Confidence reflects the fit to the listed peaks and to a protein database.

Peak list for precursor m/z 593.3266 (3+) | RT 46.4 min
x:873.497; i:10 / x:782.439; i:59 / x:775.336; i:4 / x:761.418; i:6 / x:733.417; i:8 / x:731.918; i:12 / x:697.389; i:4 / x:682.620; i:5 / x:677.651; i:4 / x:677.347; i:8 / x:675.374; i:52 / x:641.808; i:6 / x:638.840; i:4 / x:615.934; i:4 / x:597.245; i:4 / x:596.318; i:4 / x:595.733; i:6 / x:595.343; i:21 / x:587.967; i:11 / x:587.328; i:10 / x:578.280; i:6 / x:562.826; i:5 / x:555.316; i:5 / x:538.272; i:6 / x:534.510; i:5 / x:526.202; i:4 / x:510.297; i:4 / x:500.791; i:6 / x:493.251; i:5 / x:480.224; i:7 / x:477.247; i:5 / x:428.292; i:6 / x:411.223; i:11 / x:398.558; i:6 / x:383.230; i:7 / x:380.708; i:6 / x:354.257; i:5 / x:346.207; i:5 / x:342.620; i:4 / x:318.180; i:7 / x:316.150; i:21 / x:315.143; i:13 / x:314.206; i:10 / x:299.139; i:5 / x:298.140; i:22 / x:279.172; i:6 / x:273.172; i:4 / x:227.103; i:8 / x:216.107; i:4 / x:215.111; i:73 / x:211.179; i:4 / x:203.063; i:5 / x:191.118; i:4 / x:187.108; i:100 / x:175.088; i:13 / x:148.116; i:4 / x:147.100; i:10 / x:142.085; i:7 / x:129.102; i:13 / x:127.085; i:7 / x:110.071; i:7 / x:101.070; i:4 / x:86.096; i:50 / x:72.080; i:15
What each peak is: 72.080 = imm(V) | 86.096 = imm(L/I) | 101.070 = imm(Q) | 110.071 = imm(H) | 129.102 = y(1)-H2O | 187.108 = a(2) | 227.103 = internal PE | 298.140 = b(3)-H2O | 314.206 = internal VTI | 316.150 = b(3) | 346.207 = y(3) | 380.708 = y(7)^2+ | 411.223 = b(4)-H2O | 477.247 = internal IPEH | 587.328 = p-H2O^3+ | 675.374 = y(12)^2+ | 731.918 = y(13)^2+ | 782.439 = y(14)^2+ | 873.497 = y(8)
Shortlist:
  DVTIPEHIIVSDLAQK (90%)
Theoretical neutral mass: 1776.9622 Da
Precursor mass error: -2.4 ppm
Cleavages seen: 6 of 15
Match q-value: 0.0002
Organism: Methylotuvimicrobium alcaliphilum
Observed mass: 1776.958 Da

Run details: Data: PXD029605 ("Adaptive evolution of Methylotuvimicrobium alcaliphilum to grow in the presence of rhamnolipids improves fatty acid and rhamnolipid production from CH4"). In terms of species, the sample is from Methylotuvimicrobium alcaliphilum 20Z. Protein digestion was performed with trypsin. Mass spectrometer used: 6550 iFunnel Q-TOF LC/MS.